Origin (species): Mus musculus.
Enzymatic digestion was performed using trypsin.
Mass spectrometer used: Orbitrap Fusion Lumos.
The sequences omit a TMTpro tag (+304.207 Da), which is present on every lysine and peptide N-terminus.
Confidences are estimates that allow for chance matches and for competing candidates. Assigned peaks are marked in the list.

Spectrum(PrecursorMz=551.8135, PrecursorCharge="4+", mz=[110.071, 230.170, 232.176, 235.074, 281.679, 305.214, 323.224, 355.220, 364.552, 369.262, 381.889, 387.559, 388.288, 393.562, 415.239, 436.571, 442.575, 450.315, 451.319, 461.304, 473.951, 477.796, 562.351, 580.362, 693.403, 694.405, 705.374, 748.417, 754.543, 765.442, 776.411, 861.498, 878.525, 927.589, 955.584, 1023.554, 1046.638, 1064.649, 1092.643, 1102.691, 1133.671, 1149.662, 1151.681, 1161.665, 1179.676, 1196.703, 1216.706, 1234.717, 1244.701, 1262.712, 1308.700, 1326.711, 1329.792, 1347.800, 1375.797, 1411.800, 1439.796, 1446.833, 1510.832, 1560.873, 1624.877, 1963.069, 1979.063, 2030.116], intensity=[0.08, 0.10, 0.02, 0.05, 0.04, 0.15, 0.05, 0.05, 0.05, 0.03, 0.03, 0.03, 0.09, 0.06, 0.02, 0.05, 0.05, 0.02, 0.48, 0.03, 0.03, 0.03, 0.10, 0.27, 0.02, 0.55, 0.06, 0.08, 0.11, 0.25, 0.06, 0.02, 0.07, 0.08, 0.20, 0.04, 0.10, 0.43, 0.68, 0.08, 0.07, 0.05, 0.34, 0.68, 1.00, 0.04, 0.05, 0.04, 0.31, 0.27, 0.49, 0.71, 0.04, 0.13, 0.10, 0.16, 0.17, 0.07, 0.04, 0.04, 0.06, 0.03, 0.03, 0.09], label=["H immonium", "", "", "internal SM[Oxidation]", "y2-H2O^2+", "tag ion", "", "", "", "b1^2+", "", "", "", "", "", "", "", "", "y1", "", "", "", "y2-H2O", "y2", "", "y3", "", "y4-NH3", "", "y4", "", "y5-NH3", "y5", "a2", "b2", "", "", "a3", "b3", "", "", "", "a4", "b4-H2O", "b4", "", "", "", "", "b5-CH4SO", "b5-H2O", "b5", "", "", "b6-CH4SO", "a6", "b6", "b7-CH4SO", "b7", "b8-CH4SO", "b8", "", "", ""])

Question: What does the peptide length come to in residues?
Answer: Length: 10 residues.

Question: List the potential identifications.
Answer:
1. KW[Dioxidation]HSM[Oxidation]LANEK 0.90